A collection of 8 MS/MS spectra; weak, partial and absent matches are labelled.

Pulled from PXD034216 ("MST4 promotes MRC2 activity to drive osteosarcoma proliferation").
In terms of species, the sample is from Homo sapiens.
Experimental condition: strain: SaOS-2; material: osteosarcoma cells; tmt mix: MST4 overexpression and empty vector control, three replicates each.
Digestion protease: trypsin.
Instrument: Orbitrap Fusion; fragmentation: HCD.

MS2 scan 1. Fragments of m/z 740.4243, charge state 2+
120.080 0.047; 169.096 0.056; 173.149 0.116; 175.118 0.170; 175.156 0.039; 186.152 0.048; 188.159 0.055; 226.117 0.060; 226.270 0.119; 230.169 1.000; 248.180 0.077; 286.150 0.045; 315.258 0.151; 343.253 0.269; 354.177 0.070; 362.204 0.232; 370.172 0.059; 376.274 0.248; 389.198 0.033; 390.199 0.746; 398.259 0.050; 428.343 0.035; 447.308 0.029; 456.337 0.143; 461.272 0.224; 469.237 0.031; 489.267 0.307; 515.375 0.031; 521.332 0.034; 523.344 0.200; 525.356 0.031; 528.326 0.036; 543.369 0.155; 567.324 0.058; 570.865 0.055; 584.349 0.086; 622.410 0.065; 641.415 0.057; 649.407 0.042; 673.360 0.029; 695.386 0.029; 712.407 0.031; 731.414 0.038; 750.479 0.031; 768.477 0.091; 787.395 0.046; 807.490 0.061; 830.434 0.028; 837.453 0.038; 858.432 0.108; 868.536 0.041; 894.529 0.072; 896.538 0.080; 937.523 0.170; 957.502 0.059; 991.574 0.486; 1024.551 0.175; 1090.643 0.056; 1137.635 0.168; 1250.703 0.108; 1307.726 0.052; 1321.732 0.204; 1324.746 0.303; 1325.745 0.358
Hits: {"[TMT6plex]-C[Carbamidomethyl]VPSGGAVFK[TMT6plex]": "firm, 99%"}
Order taken from the database: none
Fragment matches: 120.080 is immonium F; 230.169 is whole tag; 362.204 is a1; 370.172 is int. PSGGA; 376.274 is y1; 390.199 is b1; 461.272 is a2; 469.237 is int. PSGGAV; 489.267 is b2; 523.344 is y2; 622.410 is y3; 731.414 is p-H2O^2; 787.395 is b6; 807.490 is y6; 830.434 is a7; 858.432 is b7; 894.529 is y7; 957.502 is b8; 991.574 is y8; 1090.643 is y9

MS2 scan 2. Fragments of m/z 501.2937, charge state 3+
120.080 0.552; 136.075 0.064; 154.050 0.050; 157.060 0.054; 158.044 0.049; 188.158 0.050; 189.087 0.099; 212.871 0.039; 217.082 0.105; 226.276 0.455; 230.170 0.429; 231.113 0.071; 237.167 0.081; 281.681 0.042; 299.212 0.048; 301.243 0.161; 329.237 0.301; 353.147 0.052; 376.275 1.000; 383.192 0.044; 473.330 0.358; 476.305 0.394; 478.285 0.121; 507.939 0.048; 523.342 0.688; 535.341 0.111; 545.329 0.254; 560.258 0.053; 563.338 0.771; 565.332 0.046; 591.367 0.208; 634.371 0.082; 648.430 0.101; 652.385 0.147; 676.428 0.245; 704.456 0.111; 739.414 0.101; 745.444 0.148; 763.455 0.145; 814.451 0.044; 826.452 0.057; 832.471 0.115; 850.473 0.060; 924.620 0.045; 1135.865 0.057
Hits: {"[TMT6plex]-VFSLSSEFK[TMT6plex]": "firm, 99%"}
Order taken from the database: none
Fragment matches: 120.080 is immonium F; 189.087 is int. SE-CO; 217.082 is int. SE; 230.170 is whole tag; 301.243 is a1; 329.237 is b1; 376.275 is y1; 476.305 is b2; 523.342 is y2; 535.341 is a3; 545.329 is b3-H2O; 563.338 is b3; 634.371 is y3-H2O; 648.430 is a4; 652.385 is y3; 676.428 is b4; 739.414 is y4; 745.444 is b5-H2O; 763.455 is b5; 826.452 is y5; 832.471 is b6-H2O

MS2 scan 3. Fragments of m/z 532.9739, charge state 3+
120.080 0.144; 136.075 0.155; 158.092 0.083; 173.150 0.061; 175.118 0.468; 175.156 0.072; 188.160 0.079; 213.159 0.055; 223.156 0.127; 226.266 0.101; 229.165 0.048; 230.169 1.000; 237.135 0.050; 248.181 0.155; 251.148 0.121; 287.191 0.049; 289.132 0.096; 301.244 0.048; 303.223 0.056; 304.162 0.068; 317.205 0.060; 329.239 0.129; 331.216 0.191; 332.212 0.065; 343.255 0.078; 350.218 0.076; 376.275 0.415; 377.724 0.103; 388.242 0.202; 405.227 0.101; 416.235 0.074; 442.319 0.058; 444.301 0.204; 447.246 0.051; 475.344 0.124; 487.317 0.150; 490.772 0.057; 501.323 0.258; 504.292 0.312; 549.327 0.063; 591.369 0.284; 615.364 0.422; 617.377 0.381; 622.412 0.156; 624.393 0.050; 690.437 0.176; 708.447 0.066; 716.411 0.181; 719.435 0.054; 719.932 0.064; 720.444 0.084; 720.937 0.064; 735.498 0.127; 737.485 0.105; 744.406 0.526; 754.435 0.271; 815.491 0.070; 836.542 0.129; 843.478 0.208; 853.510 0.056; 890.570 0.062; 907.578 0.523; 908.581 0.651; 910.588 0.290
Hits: {"[TMT6plex]-SALNEVHLVVMR": "firm, 99%"}
Order taken from the database: V10-M11
Fragment matches: 158.092 is y1-NH3; 175.118 is y1; 230.169 is whole tag; 289.132 is y2-NH3; 317.205 is b1; 350.218 is int. VHL; 377.724 is y6^2; 388.242 is b2; 405.227 is y3; 490.772 is b7^2; 501.323 is b3; 504.292 is y4; 615.364 is b4; 617.377 is y5; 716.411 is a5; 744.406 is b5; 754.435 is y6; 843.478 is b6; 853.510 is y7

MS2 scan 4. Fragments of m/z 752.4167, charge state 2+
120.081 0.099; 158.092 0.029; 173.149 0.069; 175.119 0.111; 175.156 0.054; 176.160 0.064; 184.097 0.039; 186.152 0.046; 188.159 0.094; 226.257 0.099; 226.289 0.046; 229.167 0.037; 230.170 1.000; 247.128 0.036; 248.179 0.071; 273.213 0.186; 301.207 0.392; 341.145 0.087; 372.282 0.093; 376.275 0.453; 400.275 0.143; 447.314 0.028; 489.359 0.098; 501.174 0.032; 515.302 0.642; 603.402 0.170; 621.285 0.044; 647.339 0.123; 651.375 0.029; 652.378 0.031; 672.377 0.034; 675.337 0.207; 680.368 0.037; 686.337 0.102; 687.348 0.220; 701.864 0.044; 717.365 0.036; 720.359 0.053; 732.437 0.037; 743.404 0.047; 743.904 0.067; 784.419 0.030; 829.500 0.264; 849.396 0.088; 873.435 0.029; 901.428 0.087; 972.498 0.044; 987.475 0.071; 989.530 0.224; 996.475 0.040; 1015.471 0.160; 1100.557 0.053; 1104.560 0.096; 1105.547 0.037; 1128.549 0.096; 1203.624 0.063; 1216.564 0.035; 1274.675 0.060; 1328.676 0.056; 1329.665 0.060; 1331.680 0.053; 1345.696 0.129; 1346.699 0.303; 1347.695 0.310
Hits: {"[TMT6plex]-AVDC[Carbamidomethyl]PENIK[TMT6plex]": "firm, 99%"}
Order taken from the database: P5-E6
Fragment matches: 230.170 is whole tag; 273.213 is a1; 301.207 is b1; 341.145 is int. PEN; 372.282 is a2; 376.275 is y1; 400.275 is b2; 489.359 is y2; 501.174 is int. C[Carbamidomethyl]PEN; 515.302 is b3; 603.402 is y3; 647.339 is a4; 675.337 is b4; 743.404 is p-H2O^2; 743.904 is p-NH3^2; 829.500 is y5; 873.435 is a6; 901.428 is b6; 972.498 is y6-NH3; 987.475 is a7; 989.530 is y6; 1015.471 is b7; 1100.557 is a8; 1104.560 is y7; 1128.549 is b8; 1203.624 is y8

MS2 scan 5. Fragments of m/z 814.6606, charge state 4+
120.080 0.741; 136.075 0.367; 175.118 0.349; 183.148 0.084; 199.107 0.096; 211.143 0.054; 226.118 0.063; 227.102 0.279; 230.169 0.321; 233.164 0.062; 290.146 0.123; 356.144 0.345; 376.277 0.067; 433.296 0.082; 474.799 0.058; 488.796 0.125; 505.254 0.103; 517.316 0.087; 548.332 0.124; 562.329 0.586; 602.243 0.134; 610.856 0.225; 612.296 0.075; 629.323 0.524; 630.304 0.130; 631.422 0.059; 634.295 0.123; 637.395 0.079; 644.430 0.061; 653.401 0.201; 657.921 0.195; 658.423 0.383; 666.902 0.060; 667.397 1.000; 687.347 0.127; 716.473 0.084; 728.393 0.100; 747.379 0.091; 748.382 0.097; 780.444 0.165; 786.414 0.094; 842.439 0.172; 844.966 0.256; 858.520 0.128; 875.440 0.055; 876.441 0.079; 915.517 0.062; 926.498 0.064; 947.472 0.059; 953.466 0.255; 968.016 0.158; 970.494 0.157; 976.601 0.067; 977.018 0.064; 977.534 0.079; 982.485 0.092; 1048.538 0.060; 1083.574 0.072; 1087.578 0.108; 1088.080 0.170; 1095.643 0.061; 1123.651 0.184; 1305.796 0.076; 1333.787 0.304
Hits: {"[TMT6plex]-SGPSEVTGSDASGPDPQLAVTMGFTGFGK[TMT6plex]": "tentative, 60%"}
Fragment matches: 120.080 is immonium F; 230.169 is whole tag; 376.277 is y1; 433.296 is y2; 637.395 is y4; 687.347 is b5; 786.414 is b6

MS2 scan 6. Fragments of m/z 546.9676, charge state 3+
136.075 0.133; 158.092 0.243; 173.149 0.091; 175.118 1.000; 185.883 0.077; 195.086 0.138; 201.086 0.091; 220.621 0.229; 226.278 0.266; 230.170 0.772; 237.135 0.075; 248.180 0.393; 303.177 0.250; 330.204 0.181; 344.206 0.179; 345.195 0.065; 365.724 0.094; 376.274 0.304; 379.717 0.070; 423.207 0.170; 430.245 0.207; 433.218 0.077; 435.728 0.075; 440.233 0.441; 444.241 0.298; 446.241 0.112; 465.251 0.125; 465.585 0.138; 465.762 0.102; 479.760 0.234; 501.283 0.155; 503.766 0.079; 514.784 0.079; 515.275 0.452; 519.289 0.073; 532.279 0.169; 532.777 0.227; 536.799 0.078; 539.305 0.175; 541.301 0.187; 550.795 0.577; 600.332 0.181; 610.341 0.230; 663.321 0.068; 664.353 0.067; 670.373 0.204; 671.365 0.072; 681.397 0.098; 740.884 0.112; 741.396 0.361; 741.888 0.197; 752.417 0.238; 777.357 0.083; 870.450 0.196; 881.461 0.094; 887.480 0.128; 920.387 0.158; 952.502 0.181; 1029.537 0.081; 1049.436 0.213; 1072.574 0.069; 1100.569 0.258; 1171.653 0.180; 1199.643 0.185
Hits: {"[TMT6plex]-TRAEAEAAAVHGAR": "firm, 99%"}
Order taken from the database: T1-E4, G12-A13
Fragment matches: 158.092 is y1-NH3; 175.118 is y1; 195.086 is int. HG; 201.086 is int. AE; 220.621 is y4^2; 230.170 is whole tag; 237.135 is int. VH; 303.177 is y3; 344.206 is b4^2; 379.717 is b5^2; 423.207 is y4-NH3; 435.728 is b6-NH3^2; 440.233 is y4; 444.241 is b6^2; 479.760 is b7^2; 515.275 is b8^2; 539.305 is y5; 541.301 is p-NH3^3; 550.795 is b9^2; 600.332 is b10^2; 610.341 is y6; 664.353 is y7-NH3; 670.373 is b4-NH3; 741.396 is b5-NH3; 752.417 is y8; 870.450 is b6-NH3; 881.461 is y9; 887.480 is b6; 952.502 is y10; 1029.537 is b8; 1100.569 is b9; 1171.653 is a10; 1199.643 is b10

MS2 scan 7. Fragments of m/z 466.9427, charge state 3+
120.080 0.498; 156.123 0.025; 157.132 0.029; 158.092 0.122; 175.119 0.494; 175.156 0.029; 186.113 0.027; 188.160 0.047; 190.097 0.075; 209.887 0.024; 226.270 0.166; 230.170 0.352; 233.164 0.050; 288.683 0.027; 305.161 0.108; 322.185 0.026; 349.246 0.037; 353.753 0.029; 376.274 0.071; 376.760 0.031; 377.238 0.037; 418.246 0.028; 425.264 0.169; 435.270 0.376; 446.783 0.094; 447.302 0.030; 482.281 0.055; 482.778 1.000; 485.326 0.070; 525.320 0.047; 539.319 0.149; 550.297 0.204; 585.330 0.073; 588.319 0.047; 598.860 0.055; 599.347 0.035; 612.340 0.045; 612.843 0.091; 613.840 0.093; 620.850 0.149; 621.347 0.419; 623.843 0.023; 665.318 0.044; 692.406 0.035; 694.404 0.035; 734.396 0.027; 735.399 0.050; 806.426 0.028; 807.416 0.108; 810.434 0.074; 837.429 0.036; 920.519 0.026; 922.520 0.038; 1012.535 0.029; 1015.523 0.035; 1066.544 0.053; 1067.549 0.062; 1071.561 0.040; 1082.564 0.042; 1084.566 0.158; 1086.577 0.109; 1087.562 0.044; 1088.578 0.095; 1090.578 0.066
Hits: {"[TMT6plex]-FK[TMT6plex]DDLFR": "firm, 99%"}
Order taken from the database: none
Fragment matches: 120.080 is immonium F; 158.092 is y1-NH3; 175.119 is y1; 230.170 is whole tag; 305.161 is y2-NH3; 322.185 is y2; 349.246 is a1; 377.238 is b1; 418.246 is y3-NH3; 425.264 is b3^2; 435.270 is y3; 482.778 is b4^2; 539.319 is b5^2; 550.297 is y4; 588.319 is int. K[TMT6plex]DD; 665.318 is y5

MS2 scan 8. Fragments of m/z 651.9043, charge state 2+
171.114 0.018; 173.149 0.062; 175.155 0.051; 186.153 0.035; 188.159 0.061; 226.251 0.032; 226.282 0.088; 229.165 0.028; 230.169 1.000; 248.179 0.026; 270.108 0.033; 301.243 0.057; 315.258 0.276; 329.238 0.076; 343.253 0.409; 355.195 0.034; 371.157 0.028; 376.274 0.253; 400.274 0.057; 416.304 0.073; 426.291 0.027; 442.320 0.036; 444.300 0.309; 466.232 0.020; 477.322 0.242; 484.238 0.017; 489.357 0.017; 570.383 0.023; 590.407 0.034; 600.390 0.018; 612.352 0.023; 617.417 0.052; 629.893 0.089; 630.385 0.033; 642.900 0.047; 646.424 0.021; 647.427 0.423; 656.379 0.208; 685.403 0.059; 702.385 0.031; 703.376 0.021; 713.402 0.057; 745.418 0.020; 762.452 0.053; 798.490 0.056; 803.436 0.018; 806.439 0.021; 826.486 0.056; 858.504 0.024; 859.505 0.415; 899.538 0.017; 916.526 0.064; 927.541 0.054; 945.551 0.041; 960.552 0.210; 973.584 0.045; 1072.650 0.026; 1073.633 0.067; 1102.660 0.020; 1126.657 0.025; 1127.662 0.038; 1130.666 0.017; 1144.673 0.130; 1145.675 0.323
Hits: {"[TMT6plex]-ITPDGITK[TMT6plex]": "firm, 99%"}
Order taken from the database: none
Fragment matches: 171.114 is int. GI; 230.169 is whole tag; 270.108 is int. PDG; 315.258 is a1; 343.253 is b1; 371.157 is int. TPDG; 376.274 is y1; 416.304 is a2; 426.291 is b2-H2O; 444.300 is b2; 477.322 is y2; 484.238 is int. PDGIT; 590.407 is y3; 642.900 is p-H2O^2; 647.427 is y4; 656.379 is b4; 685.403 is a5; 713.402 is b5; 762.452 is y5; 798.490 is a6; 826.486 is b6; 859.505 is y6; 960.552 is y7